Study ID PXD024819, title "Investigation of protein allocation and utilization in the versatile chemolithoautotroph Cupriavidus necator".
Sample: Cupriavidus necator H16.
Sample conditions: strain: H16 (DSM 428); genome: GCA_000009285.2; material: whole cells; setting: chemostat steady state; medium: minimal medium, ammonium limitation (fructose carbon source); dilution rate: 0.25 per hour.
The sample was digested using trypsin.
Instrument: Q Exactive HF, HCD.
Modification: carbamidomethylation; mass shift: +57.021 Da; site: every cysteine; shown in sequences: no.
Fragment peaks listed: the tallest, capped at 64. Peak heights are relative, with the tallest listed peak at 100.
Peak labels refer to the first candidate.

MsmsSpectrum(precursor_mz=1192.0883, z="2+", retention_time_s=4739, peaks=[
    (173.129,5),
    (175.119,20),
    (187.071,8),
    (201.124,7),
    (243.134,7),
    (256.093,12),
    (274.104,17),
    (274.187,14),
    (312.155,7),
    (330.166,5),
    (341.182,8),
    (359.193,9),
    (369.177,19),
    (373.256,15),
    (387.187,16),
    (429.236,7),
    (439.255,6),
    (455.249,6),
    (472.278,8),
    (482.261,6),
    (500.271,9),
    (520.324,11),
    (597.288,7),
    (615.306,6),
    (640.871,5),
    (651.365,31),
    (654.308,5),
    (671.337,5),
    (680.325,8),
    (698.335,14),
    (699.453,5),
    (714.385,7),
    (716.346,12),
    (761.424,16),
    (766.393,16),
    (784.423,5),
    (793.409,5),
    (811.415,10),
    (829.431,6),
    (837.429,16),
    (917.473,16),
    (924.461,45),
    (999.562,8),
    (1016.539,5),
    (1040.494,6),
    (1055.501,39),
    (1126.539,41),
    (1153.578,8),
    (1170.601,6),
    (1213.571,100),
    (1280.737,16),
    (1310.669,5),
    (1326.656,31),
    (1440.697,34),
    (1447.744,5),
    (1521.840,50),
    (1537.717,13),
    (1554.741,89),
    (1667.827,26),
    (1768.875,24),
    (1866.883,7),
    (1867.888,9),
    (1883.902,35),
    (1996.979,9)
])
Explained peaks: 175.119 is y_1, 274.187 is y_2, 373.256 is y_3, 520.324 is y_4, 651.365 is y_5, 766.393 is y_6, 837.429 is y_7, 924.461 is y_8, 1055.501 is y_9, 1126.539 is y_10, 1213.571 is y_11, 1326.656 is y_12, 1440.697 is y_13, 1554.741 is y_14, 1667.827 is y_15, 1768.875 is y_16, 1883.902 is y_17, 1996.979 is y_18, 187.071 is b_2, 274.104 is b_3, 387.187 is b_4, 500.271 is b_5, 716.346 is b_7, 829.431 is b_8, 1170.601 is b_11, 1537.717 is y_14-17, 1866.883 is y_17-17, 256.093 is b_3-18, 369.177 is b_4-18, 482.261 is b_5-18, 597.288 is b_6-18, 698.335 is b_7-18, 811.415 is b_8-18, 1040.494 is b_10-17, 1153.578 is b_11-17, 1310.669 is b_13-18, 359.193 is a_4, 472.278 is a_5, 173.129 is int(SL-28), 201.124 is int(SL), 312.155 is int(ESL-18), 330.166 is int(ESL), 429.236 is int(SLLD), 1867.888 is y_17-17 iso1
Possible identities:
- GESLLDTINNLSAMSADMFVVR (prob. 99%)
Calculated mass: 2382.1559 Da; Precursor mass error: +2.6 ppm; Matched intensity: 81%; Backbone bonds with an ion: 20 of 21; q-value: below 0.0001; Protein: Aspartate carbamoyltransferase catalytic subunit (pyrB, Q0K7N2); Position in protein: 100-121; Protein's organism: Cupriavidus necator; Measured neutral mass: 2382.162 Da